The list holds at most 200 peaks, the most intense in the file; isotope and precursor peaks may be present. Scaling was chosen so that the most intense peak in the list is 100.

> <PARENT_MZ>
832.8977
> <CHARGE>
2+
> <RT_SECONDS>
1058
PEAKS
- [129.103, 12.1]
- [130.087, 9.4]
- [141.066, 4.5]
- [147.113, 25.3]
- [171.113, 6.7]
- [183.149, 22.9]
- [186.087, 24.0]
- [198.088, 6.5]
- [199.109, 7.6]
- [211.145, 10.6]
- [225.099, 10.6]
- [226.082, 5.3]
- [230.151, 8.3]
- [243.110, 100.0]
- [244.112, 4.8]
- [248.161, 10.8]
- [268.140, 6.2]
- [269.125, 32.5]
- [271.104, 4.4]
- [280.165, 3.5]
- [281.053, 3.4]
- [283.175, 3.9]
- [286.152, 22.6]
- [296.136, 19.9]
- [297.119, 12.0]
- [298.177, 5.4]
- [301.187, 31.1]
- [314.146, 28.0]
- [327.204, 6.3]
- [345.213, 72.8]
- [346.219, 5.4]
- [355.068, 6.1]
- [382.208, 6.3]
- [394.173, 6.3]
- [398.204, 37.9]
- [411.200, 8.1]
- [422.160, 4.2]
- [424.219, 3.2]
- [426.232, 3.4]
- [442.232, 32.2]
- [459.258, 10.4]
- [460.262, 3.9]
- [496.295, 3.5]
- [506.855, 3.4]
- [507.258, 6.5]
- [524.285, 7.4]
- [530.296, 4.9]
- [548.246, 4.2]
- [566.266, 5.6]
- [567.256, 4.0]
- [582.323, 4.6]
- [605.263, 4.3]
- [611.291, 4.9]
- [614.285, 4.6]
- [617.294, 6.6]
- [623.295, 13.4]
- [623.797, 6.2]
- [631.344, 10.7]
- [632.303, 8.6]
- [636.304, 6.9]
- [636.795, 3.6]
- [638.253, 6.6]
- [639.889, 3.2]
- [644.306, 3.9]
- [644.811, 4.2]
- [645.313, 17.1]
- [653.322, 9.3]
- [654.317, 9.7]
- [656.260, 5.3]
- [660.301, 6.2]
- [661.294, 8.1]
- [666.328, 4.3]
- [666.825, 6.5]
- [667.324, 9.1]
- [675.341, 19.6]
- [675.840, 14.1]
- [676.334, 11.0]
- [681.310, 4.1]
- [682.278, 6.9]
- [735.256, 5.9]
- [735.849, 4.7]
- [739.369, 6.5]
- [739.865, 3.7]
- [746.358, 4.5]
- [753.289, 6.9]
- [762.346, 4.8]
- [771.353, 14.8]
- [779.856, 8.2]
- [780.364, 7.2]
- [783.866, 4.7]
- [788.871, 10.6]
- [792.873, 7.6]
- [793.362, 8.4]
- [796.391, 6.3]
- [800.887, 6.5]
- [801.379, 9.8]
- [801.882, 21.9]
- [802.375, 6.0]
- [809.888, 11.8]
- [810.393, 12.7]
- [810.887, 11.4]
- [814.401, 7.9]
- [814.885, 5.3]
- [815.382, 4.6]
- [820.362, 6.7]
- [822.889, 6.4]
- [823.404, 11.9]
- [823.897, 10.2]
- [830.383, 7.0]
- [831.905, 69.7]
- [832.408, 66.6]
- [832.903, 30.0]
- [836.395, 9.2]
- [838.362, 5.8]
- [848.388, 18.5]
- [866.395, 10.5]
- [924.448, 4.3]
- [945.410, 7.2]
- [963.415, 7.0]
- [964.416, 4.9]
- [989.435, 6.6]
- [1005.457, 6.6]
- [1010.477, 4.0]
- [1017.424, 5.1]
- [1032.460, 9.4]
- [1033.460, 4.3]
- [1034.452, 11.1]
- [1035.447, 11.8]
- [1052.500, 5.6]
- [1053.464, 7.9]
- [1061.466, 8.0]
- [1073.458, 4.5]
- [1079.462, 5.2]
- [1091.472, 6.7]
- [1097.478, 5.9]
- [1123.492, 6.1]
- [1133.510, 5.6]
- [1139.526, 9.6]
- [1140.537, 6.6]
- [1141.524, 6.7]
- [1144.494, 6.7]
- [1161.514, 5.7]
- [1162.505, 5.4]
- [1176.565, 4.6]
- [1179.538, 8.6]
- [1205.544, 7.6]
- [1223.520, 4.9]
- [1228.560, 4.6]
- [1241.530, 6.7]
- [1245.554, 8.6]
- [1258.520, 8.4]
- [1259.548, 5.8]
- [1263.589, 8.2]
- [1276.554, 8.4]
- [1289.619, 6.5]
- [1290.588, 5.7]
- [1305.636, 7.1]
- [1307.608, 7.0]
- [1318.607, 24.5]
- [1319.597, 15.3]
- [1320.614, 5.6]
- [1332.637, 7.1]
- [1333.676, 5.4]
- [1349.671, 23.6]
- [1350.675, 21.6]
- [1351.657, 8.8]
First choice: ANGAPISQGVDTANPTK with an aluminium ion in place of three protons (+23.958 Da); the site is not settled - 0.90
Neutral mass: 1663.781 Da
Ions assigned: 129.103 [y1-H2O], 130.087 [y1-NH3], 147.113 [y1], 186.087 [b2], 225.099 [b3-H2O], 226.082 [b3-NH3], 230.151 [y2-H2O], 243.110 [b3], 244.112 [b3 13C], 248.161 [y2], 280.165 [int(PIS-H2O)], 286.152 [a4], 296.136 [b4-H2O], 297.119 [b4-NH3], 298.177 [int(PIS)], 314.146 [b4], 327.204 [y3-H2O], 345.213 [y3], 346.219 [y3 13C], 394.173 [b5-NH3], 411.200 [b5], 442.232 [y4-NH3], 459.258 [y4], 460.262 [y4 13C], 507.258 [b6-NH3], 524.285 [b6], 530.296 [y5], 582.323 [int(PISQGV)], 631.344 [y6], 667.324 [y13-H2O++], 739.369 [b8], 788.871 [y16-NH3++], 796.391 [b9], 1017.424 [b11-NH3], 1034.452 [b11], 1035.447 [b11 13C], 1123.492 [y11-H2O], 1141.524 [y11], 1351.657 [y13]

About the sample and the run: The specimen is from Homo sapiens. Experimental condition: strain: A375; material: cell lysate; genotype: overexpression of Flag-GPX4; extract: anti-Flag immunoprecipitation. Protease used: trypsin. Fragmentation by HCD; spectra measured on LTQ Orbitrap.